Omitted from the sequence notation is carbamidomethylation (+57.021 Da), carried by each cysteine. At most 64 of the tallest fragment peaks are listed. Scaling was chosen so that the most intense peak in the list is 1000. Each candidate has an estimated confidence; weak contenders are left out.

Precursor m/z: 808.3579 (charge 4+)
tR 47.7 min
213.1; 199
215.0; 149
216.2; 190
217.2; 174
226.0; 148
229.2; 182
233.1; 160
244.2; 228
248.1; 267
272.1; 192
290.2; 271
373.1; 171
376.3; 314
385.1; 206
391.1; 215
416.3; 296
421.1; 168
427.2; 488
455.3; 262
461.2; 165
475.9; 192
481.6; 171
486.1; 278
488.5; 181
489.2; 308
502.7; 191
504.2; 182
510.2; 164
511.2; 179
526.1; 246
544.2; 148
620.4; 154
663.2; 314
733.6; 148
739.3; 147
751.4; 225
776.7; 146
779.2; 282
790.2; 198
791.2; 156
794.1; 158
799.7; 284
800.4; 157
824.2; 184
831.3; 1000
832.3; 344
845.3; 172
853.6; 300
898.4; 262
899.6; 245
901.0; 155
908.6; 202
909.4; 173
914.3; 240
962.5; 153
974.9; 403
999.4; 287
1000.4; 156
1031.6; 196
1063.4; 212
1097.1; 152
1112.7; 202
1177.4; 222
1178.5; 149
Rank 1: SCQLMM[Oxidation]GITMLDQNNNWNTMPAHVHDR (prob. 0.45); alternatively SCQLMMGITM[Oxidation]LDQNNNWNTMPAHVHDR (prob. 0.35); alternatively SCQLM[Oxidation]MGITMLDQNNNWNTMPAHVHDR (prob. 0.20)
Source protein: 4-deoxy-L-threo-5-hexosulose-uronate ketol-isomerase (kduI, P50843) | Organism: Bacillus subtilis | Observed mass: 3229.402 Da
Peaks accounted for (top candidate): 248.1 b2+, 272.1 y2-H2O+, 290.2 y2+, 376.3 b3+, 416.3 y7++, 427.2 y3+, 489.2 b4+, 526.1 y4+, 620.4 b5+, 663.2 y5+, 739.3 y12++ or a6+, 824.2 b7+, 831.3 y7+, 832.3 y7+ M+1, 853.6 y14++, 962.5 y8+, 974.9 y16++, 1031.6 y17++, 1063.4 y9+, 1097.1 y18++, 1177.4 y10+, 1178.5 y10+ M+1

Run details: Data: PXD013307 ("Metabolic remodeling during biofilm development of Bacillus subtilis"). Sample: Bacillus subtilis subsp. subtilis NCIB 3610 = ATCC 6051 = DSM 10. Sample conditions: strain: NCIB 3610; material: pellicle biofilm cells; time: 32 h. Digest: trypsin. The peptide ions were fragmented by HCD. MS2 resolution: low (0.5 m/z tolerance).